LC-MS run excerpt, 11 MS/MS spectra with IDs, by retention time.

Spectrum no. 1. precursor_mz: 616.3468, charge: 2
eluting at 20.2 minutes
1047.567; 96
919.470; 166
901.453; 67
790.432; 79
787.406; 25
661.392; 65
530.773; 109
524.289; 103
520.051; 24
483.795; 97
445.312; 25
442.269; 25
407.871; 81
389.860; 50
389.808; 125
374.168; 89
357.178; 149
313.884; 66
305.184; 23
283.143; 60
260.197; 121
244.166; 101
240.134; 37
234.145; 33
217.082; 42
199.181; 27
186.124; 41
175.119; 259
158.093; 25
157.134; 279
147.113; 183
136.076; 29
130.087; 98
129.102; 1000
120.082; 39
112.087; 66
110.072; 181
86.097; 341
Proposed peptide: AIKEESEGKLK
P(correct): 0.99
Modified residues: none
Calculated monoisotopic mass: 1230.6820 Da
Mass error: -2.4 ppm
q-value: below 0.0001
Marked peaks: 147.113 (y1) | 260.197 (y2) | 445.312 (y4) | 661.392 (y6) | 790.432 (y7) | 919.470 (y8) | 1047.567 (y9) | 524.289 (y9++) | 442.269 (b4) | 129.102 (y1-H2O) | 130.087 (y1-NH3) | 901.453 (y8-H2O) | 157.134 (a2) | 86.097 (imm L/I)

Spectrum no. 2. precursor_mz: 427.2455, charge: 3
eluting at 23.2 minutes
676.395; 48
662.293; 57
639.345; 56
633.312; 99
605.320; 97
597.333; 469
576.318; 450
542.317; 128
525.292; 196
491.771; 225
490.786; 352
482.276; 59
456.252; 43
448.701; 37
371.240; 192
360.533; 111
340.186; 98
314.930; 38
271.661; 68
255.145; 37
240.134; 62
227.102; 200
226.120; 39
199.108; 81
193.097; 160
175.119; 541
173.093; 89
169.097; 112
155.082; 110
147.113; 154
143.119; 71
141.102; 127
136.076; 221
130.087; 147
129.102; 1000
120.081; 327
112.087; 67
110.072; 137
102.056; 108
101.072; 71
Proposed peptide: KGNPELVPNRR
P(correct): 0.99
Modified residues: none
Calculated monoisotopic mass: 1278.7157 Da
Mass error: -0.8 ppm
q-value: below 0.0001
Marked peaks: 175.119 (y1) | 542.317 (y4) | 271.661 (y4++) | 490.786 (y8++) | 576.318 (y10++) | 639.345 (b6) | 525.292 (y4-NH3) | 482.276 (y8-NH3++) | 169.097 (b2-NH3) | 340.186 (internal PEL) | 102.056 (imm E) | 112.087 (imm R-NH3)

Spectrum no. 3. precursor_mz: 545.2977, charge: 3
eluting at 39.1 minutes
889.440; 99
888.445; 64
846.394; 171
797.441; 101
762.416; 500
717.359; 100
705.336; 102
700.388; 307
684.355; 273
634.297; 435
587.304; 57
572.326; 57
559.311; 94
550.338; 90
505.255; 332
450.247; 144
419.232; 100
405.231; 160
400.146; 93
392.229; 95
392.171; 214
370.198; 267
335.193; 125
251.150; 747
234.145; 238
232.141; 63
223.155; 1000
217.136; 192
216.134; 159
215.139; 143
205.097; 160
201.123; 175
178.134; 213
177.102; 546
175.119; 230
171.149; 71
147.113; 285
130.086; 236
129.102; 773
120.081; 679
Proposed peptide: HIHLAQHLTTFTSK
P(correct): 0.99
Modified residues: none
Calculated monoisotopic mass: 1632.8736 Da
Mass error: -1.4 ppm
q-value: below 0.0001
Marked peaks: 147.113 (y1) | 234.145 (y2) | 335.193 (y3) | 684.355 (y6) | 797.441 (y7) | 251.150 (b2) | 572.326 (b5) | 700.388 (b6) | 129.102 (y1-H2O) | 130.086 (y1-NH3) | 216.134 (y2-H2O) | 370.198 (b3-H2O) | 223.155 (a2) | 215.139 (internal LT) | 450.247 (internal HLAQ) | 120.081 (imm F)

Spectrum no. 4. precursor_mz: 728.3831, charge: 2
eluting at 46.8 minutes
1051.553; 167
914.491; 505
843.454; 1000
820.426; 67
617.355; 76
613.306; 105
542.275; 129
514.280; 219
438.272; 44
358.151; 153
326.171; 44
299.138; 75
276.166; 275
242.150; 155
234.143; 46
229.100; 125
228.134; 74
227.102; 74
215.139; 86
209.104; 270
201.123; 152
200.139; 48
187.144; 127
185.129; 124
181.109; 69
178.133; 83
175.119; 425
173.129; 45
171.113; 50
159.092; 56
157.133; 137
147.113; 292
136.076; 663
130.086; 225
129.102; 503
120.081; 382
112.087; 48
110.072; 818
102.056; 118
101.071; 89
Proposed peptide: LAGYHAPEVLETR
P(correct): 0.99
Modified residues: none
Calculated monoisotopic mass: 1454.7518 Da
Mass error: -0.1 ppm
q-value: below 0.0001
From protein: Probable inactive receptor kinase At2g26730 (At2g26730, O48788)
Marked peaks: 175.119 (y1) | 276.166 (y2) | 617.355 (y5) | 843.454 (y7) | 914.491 (y8) | 185.129 (b2) | 242.150 (b3) | 542.275 (b5) | 613.306 (b6) | 1051.553 (b10) | 157.133 (a2) | 514.280 (a5) | 181.109 (internal HA-CO) | 209.104 (internal HA) | 227.102 (internal PE) | 326.171 (internal PEV) | 358.151 (internal GYH) | 102.056 (imm E) | 110.072 (imm H) | 112.087 (imm R-NH3) | 136.076 (imm Y)

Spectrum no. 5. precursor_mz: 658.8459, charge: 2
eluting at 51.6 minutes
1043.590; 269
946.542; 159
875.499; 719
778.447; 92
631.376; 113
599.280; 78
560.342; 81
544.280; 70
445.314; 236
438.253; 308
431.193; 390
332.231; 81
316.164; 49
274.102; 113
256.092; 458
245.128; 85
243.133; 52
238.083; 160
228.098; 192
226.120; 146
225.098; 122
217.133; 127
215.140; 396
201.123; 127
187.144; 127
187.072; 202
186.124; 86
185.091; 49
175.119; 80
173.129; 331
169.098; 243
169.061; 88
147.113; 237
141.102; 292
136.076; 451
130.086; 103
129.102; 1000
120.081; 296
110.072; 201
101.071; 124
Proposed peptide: (ac)-GSSPAPFADIGKK
P(correct): 0.99
Modified residues: acetylation on the N-terminus
Calculated monoisotopic mass: 1315.6772 Da
Mass error: +0.0 ppm
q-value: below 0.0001
From protein: Mitochondrial outer membrane protein porin 4 (VDAC4, Q9FKM2)
Marked peaks: 147.113 (y1) | 332.231 (y3) | 445.314 (y4) | 560.342 (y5) | 631.376 (y6) | 778.447 (y7) | 875.499 (y8) | 438.253 (y8++) | 946.542 (y9) | 1043.590 (y10) | 187.072 (b2) | 274.102 (b3) | 129.102 (y1-H2O) | 130.086 (y1-NH3) | 169.061 (b2-H2O) | 256.092 (b3-H2O) | 141.102 (internal PA-CO) | 169.098 (internal PA) | 185.091 (internal SP) | 186.124 (internal GK) | 217.133 (internal PF-CO) | 245.128 (internal PF) | 316.164 (internal APF) | 431.193 (internal PFAD) | 544.280 (internal PFADI) | 599.280 (internal PAPFAD) | 120.081 (imm F)

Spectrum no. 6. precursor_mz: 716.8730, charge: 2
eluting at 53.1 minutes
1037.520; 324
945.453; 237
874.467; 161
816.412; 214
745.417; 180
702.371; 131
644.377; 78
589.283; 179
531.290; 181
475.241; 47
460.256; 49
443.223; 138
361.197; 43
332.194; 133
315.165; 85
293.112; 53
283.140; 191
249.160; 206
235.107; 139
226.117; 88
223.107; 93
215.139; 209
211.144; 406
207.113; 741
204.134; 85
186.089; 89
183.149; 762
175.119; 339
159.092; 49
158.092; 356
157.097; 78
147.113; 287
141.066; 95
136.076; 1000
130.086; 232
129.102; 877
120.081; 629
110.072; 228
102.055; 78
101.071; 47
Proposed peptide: NAPLYETLAQQGK
P(correct): 0.99
Modified residues: none
Calculated monoisotopic mass: 1431.7358 Da
Mass error: -3.0 ppm
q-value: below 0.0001
Marked peaks: 147.113 (y1) | 204.134 (y2) | 332.194 (y3) | 460.256 (y4) | 531.290 (y5) | 644.377 (y6) | 745.417 (y7) | 874.467 (y8) | 1037.520 (y9) | 186.089 (b2) | 283.140 (b3) | 129.102 (y1-H2O) | 130.086 (y1-NH3) | 315.165 (y3-NH3) | 443.223 (y4-NH3) | 158.092 (a2) | 101.071 (imm Q) | 102.055 (imm E) | 136.076 (imm Y)

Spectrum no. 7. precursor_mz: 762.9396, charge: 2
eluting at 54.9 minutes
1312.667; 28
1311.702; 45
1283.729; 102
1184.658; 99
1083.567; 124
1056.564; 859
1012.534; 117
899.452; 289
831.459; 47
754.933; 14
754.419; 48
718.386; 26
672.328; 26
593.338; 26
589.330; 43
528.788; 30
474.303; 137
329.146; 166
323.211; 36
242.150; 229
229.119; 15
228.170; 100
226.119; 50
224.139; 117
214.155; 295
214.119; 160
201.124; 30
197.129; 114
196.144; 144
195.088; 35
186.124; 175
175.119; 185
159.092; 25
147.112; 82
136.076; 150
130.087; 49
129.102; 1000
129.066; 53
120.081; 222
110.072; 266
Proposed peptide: QIVKPQLEDLVSR
P(correct): 0.99
Modified residues: none
Calculated monoisotopic mass: 1523.8671 Da
Mass error: -1.6 ppm
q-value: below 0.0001
Marked peaks: 175.119 (y1) | 474.303 (y4) | 589.330 (y5) | 831.459 (y7) | 1056.564 (y9) | 528.788 (y9++) | 1184.658 (y10) | 1283.729 (y11) | 242.150 (b2) | 224.139 (b2-H2O) | 323.211 (b3-H2O) | 214.155 (a2)

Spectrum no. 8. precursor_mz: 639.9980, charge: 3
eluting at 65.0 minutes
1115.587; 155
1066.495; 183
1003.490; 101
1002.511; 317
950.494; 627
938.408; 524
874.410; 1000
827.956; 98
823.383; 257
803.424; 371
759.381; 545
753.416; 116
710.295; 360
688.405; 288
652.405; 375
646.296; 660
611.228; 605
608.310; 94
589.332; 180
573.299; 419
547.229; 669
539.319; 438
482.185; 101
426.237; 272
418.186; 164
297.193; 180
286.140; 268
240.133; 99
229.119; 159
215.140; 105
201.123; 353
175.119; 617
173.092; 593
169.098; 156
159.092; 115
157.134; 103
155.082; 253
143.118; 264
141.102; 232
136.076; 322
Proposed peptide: EAPAKEILKDLVEM(ox)C(cam)R
P(correct): 0.90
Modified residues: oxidation on M14 and carbamidomethylation on C15
Calculated monoisotopic mass: 1916.9700 Da
Mass error: +1.1 ppm
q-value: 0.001
Marked peaks: 175.119 (y1) | 482.185 (y3) | 611.228 (y4) | 710.295 (y5) | 823.383 (y6) | 938.408 (y7) | 1066.495 (y8) | 418.186 (y3-CH4SO) | 547.229 (y4-CH4SO) | 646.296 (y5-CH4SO) | 759.381 (y6-CH4SO) | 874.410 (y7-CH4SO) | 1002.511 (y8-CH4SO) | 1115.587 (y9-CH4SO) | 240.133 (b5-H2O++) | 608.310 (b6-H2O) | 173.092 (a2) | 297.193 (internal PAK) | 426.237 (internal PAKE) | 539.319 (internal PAKEI) | 652.405 (internal PAKEIL)

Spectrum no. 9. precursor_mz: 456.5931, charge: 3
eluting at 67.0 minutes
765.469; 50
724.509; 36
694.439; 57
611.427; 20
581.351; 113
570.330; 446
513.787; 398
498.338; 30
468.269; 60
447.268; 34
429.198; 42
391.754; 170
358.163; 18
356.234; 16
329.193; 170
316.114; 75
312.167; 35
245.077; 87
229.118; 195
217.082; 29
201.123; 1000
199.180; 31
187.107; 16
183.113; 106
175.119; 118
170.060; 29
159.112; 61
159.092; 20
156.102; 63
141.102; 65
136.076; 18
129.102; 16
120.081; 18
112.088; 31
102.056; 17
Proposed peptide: DLLDEALLRPGR
P(correct): 0.99
Modified residues: none
Calculated monoisotopic mass: 1366.7569 Da
Mass error: +0.4 ppm
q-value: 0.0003
Marked peaks: 175.119 (y1) | 329.193 (y3) | 356.234 (y6++) | 391.754 (y7++) | 513.787 (y9++) | 570.330 (y10++) | 229.118 (b2) | 312.167 (y3-NH3) | 468.269 (y4-NH3) | 581.351 (y5-NH3) | 694.439 (y6-NH3) | 765.469 (y7-NH3) | 447.268 (y8-H2O++) | 201.123 (a2) | 217.082 (internal DE-CO) | 245.077 (internal DE) | 316.114 (internal DEA) | 358.163 (internal LDE) | 429.198 (internal LDEA) | 102.056 (imm E) | 112.088 (imm R-NH3)

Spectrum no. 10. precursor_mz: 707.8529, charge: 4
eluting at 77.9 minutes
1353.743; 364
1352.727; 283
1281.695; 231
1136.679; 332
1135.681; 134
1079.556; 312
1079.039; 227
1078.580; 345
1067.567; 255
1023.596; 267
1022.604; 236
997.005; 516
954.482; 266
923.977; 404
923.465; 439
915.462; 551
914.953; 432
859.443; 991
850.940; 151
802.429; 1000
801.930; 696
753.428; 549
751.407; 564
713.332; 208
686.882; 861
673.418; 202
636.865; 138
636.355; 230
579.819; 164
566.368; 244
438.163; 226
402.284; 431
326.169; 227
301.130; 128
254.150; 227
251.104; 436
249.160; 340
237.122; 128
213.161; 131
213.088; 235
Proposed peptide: ASIWNTYFQDTETIEQIDRDVKR
P(correct): 0.90
Modified residues: none
Calculated monoisotopic mass: 2827.3777 Da
Mass error: +1.7 ppm
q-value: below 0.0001
Marked peaks: 402.284 (y3) | 673.418 (y5) | 579.819 (y9++) | 636.355 (y10++) | 686.882 (y11++) | 751.407 (y12++) | 801.930 (y13++) | 859.443 (y14++) | 923.465 (y15++) | 997.005 (y16++) | 850.940 (y14-NH3++) | 914.953 (y15-NH3++) | 254.150 (b3-H2O) | 301.130 (internal WN) | 802.429 (y13++ isotope) | 915.462 (y15-NH3++ isotope)

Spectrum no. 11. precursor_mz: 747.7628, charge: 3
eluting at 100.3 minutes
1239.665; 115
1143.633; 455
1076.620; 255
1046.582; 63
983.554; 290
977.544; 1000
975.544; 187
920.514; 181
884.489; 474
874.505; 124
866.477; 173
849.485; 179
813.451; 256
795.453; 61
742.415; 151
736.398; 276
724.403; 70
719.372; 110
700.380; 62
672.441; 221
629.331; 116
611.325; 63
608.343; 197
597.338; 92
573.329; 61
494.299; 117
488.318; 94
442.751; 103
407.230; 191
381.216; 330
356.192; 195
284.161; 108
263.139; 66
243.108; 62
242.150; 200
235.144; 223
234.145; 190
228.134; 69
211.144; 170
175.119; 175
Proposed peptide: TSLISAILGELPATSDAIVTLR
P(correct): 0.90
Modified residues: none
Calculated monoisotopic mass: 2240.2628 Da
Mass error: +1.7 ppm
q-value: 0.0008
Marked peaks: 175.119 (y1) | 488.318 (y4) | 672.441 (y6) | 874.505 (y8) | 975.544 (y9) | 1046.582 (y10) | 1143.633 (y11) | 573.329 (b6) | 284.161 (b3-H2O)

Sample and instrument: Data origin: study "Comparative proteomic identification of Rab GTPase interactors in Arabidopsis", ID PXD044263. Biological source: Arabidopsis thaliana. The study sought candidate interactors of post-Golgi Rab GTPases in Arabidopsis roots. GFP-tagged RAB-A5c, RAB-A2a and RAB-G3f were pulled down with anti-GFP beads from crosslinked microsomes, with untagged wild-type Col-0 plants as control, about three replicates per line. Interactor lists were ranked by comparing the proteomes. Sample details: strain: Col-0; material: roots; treatment: naphthyl acetic acid; dose: 5 µM; time: 3 days after treatment (17 days growth); medium: 0.3x Murashige and Skoog, 1% sucrose, liquid; extract: anti-GFP co-immunoprecipitation of crosslinked microsomes. Proteins were subjected to digestion with trypsin. Spectra were acquired on Q Exactive.